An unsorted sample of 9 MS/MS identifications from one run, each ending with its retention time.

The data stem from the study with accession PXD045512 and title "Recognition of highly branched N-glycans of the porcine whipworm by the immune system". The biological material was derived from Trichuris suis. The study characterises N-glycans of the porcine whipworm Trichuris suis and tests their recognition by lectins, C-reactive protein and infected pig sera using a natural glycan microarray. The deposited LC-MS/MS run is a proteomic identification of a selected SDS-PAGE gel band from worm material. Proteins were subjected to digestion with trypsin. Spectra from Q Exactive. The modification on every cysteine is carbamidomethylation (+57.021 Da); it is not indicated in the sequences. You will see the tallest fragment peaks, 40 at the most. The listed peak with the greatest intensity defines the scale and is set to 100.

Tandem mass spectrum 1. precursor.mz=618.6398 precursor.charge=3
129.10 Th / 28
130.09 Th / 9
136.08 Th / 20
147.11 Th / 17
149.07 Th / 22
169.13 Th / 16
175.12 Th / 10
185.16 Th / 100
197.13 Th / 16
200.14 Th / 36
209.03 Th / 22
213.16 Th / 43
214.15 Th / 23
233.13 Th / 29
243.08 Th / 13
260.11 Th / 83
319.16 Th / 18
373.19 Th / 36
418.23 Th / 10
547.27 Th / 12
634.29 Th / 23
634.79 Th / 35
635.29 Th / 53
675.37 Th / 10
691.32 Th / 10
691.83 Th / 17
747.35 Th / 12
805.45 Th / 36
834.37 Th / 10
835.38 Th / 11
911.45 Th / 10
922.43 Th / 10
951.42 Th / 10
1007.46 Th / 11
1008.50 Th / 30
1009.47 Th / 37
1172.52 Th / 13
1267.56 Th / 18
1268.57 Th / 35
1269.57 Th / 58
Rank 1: VLMQLPYSSCKEVGDK
Estimated confidence: firm
Peaks accounted for: 185.16 (a2), 260.11 (int. MQ), 1269.57 (y11), 635.29 (y11^2+), 213.16 (b2), 1009.47 (y9), 373.19 (int. LMQ), 129.10 (y1-H2O), 136.08 (immonium Y), 319.16 (y3), 147.11 (y1), 691.83 (y12^2+), 1172.52 (y10), 747.35 (y13-NH3^2+), 547.27 (y5), 835.38 (y7), 922.43 (y8), 418.23 (y4), 675.37 (y6), 130.09 (y1-NH3)
RT: 29.5 min

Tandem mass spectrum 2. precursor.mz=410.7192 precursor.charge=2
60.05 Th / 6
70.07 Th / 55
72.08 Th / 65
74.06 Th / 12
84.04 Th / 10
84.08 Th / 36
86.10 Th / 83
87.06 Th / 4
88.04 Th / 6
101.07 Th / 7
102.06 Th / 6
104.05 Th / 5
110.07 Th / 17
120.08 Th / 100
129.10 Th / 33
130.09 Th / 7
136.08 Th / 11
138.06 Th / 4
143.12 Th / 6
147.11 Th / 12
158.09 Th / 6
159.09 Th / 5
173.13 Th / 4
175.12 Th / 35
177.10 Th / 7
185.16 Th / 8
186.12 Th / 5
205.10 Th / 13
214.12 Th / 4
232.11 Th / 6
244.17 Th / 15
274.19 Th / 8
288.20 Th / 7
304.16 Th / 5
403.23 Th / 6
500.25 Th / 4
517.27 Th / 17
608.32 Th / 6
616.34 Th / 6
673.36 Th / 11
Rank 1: FGVNVER
Estimated confidence: firm
Peaks accounted for: 120.08 (immonium F), 72.08 (immonium V), 175.12 (y1), 517.27 (b5), 205.10 (b2), 673.36 (y6), 84.04 (immonium E-H2O), 177.10 (a2), 403.23 (y3), 158.09 (y1-NH3), 616.34 (y5), 102.06 (immonium E), 186.12 (int. VN-CO), 304.16 (b3), 500.25 (b5-NH3), 87.06 (immonium N), 214.12 (int. VN)
RT: 24.7 min

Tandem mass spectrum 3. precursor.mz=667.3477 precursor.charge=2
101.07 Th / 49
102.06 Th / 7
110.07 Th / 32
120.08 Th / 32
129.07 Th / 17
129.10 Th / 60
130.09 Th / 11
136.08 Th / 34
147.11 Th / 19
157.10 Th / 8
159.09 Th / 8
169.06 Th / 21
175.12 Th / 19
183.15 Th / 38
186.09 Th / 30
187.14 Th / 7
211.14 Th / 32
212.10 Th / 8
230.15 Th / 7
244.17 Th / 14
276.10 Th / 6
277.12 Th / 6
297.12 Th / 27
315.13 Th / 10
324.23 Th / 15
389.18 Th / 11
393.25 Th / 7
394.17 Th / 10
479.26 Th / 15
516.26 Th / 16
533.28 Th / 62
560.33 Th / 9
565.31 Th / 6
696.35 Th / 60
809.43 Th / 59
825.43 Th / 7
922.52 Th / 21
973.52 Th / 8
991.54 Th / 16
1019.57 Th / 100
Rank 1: EGQPLLYPNFR
Estimated confidence: firm
Peaks accounted for: 1019.57 (y8), 533.28 (y4), 696.35 (y5), 809.43 (y6), 101.07 (immonium Q), 183.15 (int. PL-CO), 136.08 (immonium Y), 211.14 (int. PL), 120.08 (immonium F), 186.09 (int. GQ), 297.12 (b3-H2O), 169.06 (b2-H2O), 922.52 (y7), 175.12 (y1), 516.26 (y4-NH3), 324.23 (int. PLL), 315.13 (b3), 394.17 (b4-H2O), 212.10 (int. PN), 102.06 (a1)
RT: 32.6 min

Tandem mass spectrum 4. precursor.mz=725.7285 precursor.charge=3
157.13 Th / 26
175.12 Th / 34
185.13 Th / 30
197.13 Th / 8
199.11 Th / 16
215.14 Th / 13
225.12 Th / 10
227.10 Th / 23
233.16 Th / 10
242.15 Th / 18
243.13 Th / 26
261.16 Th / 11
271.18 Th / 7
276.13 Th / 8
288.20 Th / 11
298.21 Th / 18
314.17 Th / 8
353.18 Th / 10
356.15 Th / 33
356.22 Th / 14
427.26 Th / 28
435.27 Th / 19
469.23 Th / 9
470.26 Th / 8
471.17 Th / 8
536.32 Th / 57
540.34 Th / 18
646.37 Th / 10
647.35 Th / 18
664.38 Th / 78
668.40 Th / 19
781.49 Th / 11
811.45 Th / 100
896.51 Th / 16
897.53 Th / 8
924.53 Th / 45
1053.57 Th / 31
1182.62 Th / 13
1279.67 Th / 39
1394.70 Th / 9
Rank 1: ALLELQLDPEELFQTFLR
Estimated confidence: firm
Peaks accounted for: 811.45 (y6), 664.38 (y5), 536.32 (y4), 924.53 (y7), 1279.67 (y10), 175.12 (y1), 356.15 (int. PEE), 1053.57 (y8), 185.13 (b2), 427.26 (b4), 157.13 (a2), 243.13 (int. LE), 227.10 (int. PE), 435.27 (y3), 668.40 (b6), 298.21 (b3), 242.15 (int. LQ), 647.35 (y5-NH3), 540.34 (b5), 896.51 (b8), 199.11 (int. PE-CO), 356.22 (int. LLE), 215.14 (int. LE-CO), 1182.62 (y9), 781.49 (b7), 288.20 (y2), 646.37 (y5-H2O), 225.12 (int. LE-H2O), 1394.70 (y11), 469.23 (int. PEEL), 470.26 (int. LQLD), 276.13 (int. FQ), 471.17 (int. DPEE), 271.18 (y2-NH3)
RT: 48.1 min

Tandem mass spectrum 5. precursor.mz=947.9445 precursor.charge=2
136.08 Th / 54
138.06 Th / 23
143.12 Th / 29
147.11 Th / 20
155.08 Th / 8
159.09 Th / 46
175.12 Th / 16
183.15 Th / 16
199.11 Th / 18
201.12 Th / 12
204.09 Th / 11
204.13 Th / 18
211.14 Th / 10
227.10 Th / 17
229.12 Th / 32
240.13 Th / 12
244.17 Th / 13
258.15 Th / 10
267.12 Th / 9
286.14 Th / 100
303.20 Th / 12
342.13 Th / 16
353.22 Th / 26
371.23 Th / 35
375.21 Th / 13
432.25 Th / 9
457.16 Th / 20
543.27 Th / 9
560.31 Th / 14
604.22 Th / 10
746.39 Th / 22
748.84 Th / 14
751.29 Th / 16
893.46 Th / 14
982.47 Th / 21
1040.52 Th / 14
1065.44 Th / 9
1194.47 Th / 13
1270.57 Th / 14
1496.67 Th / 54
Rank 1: LDGIPEDDFFWQEVGK
Estimated confidence: firm
Peaks accounted for: 286.14 (b3), 1496.67 (y12), 159.09 (immonium W), 229.12 (b2), 746.39 (y6), 147.11 (y1), 457.16 (int. PEDD), 199.11 (int. PE-CO), 204.13 (y2), 227.10 (int. PE), 342.13 (int. PED), 183.15 (int. IP-CO), 560.31 (y5), 748.84 (y12^2+), 1040.52 (y8), 1270.57 (y10), 893.46 (y7), 201.12 (a2), 303.20 (y3), 211.14 (int. IP), 258.15 (a3), 432.25 (y4), 543.27 (y5-NH3)
RT: 41.2 min

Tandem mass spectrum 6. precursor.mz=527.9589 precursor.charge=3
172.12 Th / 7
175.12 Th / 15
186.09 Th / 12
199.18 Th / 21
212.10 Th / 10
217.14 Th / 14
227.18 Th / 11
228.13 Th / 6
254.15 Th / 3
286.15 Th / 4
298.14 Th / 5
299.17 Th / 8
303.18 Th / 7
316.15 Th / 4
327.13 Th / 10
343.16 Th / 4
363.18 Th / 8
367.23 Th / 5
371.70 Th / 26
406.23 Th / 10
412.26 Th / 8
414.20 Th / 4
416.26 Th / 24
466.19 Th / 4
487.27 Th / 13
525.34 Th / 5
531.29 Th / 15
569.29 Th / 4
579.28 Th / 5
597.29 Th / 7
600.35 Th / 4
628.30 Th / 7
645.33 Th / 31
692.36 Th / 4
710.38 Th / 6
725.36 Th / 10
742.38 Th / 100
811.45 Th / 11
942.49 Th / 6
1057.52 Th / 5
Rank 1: IIANLDSLPNDLQR
Estimated confidence: firm
Peaks accounted for: 742.38 (y6), 645.33 (y5), 371.70 (y6^2+), 416.26 (y3), 199.18 (a2), 531.29 (y4), 175.12 (y1), 186.09 (int. AN), 227.18 (b2), 212.10 (int. PN), 327.13 (int. PND), 725.36 (y6-NH3), 299.17 (int. IAN), 412.26 (b4), 363.18 (y6-NH3^2+), 628.30 (y5-NH3), 303.18 (y2), 942.49 (y8), 228.13 (int. NL), 710.38 (b7-NH3), 525.34 (b5), 1057.52 (y9), 298.14 (int. LDS-H2O), 414.20 (int. ANLD), 286.15 (y2-NH3), 343.16 (int. NLD), 316.15 (int. LDS)
RT: 33.7 min

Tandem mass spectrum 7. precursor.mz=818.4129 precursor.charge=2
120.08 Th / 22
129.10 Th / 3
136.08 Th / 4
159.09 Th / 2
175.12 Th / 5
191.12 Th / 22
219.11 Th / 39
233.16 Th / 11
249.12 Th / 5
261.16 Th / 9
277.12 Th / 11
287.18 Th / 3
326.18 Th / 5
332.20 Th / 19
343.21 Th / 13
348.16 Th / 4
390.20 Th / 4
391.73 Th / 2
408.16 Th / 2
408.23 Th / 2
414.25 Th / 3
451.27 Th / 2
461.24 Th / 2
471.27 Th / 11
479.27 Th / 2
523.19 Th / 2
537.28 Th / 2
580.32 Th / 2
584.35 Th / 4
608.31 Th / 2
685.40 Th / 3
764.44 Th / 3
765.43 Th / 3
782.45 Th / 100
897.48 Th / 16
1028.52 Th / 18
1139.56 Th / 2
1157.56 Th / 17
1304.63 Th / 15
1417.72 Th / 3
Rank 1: AFLFEMDPTLGAPAR
Estimated confidence: firm
Peaks accounted for: 782.45 (y8), 219.11 (b2), 120.08 (immonium F), 191.12 (a2), 332.20 (b3), 1028.52 (y10), 1157.56 (y11), 897.48 (y9), 1304.63 (y12), 343.21 (y3), 471.27 (y5), 277.12 (int. FE), 233.16 (int. FL-CO), 261.16 (int. FL), 326.18 (y3-NH3), 175.12 (y1), 249.12 (int. FE-CO), 584.35 (y6), 390.20 (int. LFE), 414.25 (y4), 1417.72 (y13), 764.44 (y8-H2O), 685.40 (y7), 1139.56 (y11-H2O), 523.19 (int. FEMD), 580.32 (a5), 408.16 (int. FEM), 451.27 (a4), 479.27 (b4), 608.31 (b5), 391.73 (y8^2+), 408.23 (int. FLF)
RT: 39.3 min

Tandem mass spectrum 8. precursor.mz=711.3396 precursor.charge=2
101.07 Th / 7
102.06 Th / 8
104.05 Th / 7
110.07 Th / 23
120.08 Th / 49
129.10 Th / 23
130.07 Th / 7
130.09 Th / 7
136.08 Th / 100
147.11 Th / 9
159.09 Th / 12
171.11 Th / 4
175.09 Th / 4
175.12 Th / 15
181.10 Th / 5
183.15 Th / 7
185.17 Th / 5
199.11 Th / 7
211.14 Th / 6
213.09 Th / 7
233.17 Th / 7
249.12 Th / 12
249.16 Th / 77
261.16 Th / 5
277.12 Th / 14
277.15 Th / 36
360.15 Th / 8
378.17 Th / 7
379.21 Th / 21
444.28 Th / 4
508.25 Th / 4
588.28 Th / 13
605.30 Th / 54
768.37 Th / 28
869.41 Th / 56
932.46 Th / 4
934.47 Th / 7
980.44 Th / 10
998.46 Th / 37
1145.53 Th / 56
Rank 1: YLFETYPEGFR
Estimated confidence: firm
Peaks accounted for: 136.08 (immonium Y), 249.16 (a2), 1145.53 (y9), 869.41 (y7), 605.30 (y5), 120.08 (immonium F), 998.46 (y8), 277.15 (b2), 768.37 (y6), 379.21 (y3), 175.12 (y1), 277.12 (int. FE), 588.28 (y5-NH3), 249.12 (int. FE-CO), 980.44 (y8-H2O), 102.06 (immonium E), 360.15 (int. FET-H2O), 233.17 (int. LF-CO), 378.17 (int. FET), 261.16 (int. LF), 508.25 (y4)
RT: 34.8 min

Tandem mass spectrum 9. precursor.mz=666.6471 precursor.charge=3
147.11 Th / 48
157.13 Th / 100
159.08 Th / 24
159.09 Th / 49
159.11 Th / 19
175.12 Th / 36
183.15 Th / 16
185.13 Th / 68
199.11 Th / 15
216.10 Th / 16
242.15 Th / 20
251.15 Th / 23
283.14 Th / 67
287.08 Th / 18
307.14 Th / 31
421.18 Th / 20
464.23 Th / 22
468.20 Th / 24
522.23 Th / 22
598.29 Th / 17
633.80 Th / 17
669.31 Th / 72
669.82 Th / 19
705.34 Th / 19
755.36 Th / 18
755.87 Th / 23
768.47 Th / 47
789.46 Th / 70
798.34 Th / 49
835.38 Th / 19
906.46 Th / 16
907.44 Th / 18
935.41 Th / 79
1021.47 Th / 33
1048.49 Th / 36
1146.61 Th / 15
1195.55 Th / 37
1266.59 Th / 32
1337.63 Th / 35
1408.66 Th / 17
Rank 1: LAGSCTAAAFLHEFTNCK
Estimated confidence: firm
Peaks accounted for: 157.13 (a2), 935.41 (y7), 669.31 (y5), 185.13 (b2), 798.34 (y6), 147.11 (y1), 1195.55 (y9), 1048.49 (y8), 1337.63 (y11), 1266.59 (y10), 307.14 (y2), 468.20 (y7^2+), 251.15 (int. LH), 755.87 (y13^2+ 13C), 522.23 (y4), 421.18 (y3), 242.15 (b3), 835.38 (y14^2+), 755.36 (y13^2+), 1408.66 (y12), 598.29 (y9^2+), 633.80 (y10^2+), 216.10 (int. TN)
RT: 34.4 min